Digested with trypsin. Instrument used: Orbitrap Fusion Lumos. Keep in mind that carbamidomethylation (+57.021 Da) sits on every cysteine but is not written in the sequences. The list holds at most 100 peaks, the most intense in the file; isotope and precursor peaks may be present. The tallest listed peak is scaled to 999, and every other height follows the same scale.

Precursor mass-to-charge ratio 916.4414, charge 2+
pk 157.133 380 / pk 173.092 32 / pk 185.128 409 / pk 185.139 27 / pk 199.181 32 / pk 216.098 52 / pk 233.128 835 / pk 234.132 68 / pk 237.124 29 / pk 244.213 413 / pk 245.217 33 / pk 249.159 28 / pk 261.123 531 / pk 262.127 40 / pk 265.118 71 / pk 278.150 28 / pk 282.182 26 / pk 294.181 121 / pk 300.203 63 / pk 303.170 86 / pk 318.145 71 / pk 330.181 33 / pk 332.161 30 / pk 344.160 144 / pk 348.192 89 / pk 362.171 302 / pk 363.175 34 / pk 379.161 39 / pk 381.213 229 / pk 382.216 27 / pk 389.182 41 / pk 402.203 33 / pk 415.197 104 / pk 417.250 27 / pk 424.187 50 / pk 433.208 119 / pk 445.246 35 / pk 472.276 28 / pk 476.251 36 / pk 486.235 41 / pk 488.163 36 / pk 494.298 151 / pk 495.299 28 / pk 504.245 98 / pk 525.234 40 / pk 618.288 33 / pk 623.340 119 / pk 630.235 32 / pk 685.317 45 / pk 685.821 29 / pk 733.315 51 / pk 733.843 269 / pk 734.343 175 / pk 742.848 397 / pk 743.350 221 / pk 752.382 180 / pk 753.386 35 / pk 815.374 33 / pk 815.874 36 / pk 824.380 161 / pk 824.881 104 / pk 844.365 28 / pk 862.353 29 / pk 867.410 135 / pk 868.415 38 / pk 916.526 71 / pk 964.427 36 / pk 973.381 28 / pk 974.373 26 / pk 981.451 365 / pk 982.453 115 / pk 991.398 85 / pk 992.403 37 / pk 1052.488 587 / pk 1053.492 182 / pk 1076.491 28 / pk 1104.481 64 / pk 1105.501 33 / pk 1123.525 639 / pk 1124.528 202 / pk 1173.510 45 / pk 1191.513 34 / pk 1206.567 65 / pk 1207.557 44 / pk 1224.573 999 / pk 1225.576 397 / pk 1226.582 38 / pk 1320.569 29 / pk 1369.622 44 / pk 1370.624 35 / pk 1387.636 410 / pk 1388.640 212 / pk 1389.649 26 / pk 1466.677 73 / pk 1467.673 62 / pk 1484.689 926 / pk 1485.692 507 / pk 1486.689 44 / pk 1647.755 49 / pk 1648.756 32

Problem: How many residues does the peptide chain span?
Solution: The peptide has 16 residues.

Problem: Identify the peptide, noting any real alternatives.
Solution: ALYPYTAANDEELSFK
Estimated probability: 99%

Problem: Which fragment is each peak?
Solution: 157.133: a2, 173.092: int TA, 185.128: b2, 233.128: int YP-CO, 234.132: int YP-CO isotope, 237.124: int YT-CO, 261.123: int YP, 262.127: int YP isotope, 265.118: int YT, 294.181: y2, 330.181: b3-H2O, 344.160: int PYT-H2O, 348.192: b3, 362.171: int PYT, 363.175: int PYT isotope, 381.213: y3, 382.216: y3 isotope, 417.250: a4, 424.187: int YPY, 433.208: int PYTA, 445.246: b4, 488.163: int NDEE, 494.298: y4, 495.299: y4 isotope, 504.245: int PYTAA, 525.234: int YPYT, 618.288: int PYTAAN, 623.340: y5, 685.317: y12-H2O++, 685.821: y12-H2O++ isotope, 733.843: y13-H2O++, 734.343: y13-H2O++ isotope, 742.848: y13++, 743.350: y13++ isotope, 752.382: y6, 753.386: y6 isotope, 815.374: y14-H2O++, 815.874: y14-NH3++, 824.380: y14++, 824.881: y14++ isotope, 867.410: y7, 868.415: y7 isotope, 964.427: y8-NH3, 981.451: y8, 982.453: y8 isotope, 1052.488: y9, 1053.492: y9 isotope, 1123.525: y10, 1124.528: y10 isotope, 1206.567: y11-H2O, 1224.573: y11, 1225.576: y11 isotope, 1226.582: y11 2nd isotope, 1320.569: b12-H2O, 1369.622: y12-H2O, 1370.624: y12-H2O isotope, 1387.636: y12, 1388.640: y12 isotope, 1389.649: y12 2nd isotope, 1466.677: y13-H2O, 1467.673: y13-H2O isotope, 1484.689: y13, 1485.692: y13 isotope, 1486.689: y13 2nd isotope, 1647.755: y14, 1648.756: y14 isotope

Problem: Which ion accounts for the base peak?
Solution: m/z 1224.573, ion y11, the last 11 residues (TAANDEELSFK), charge 1+.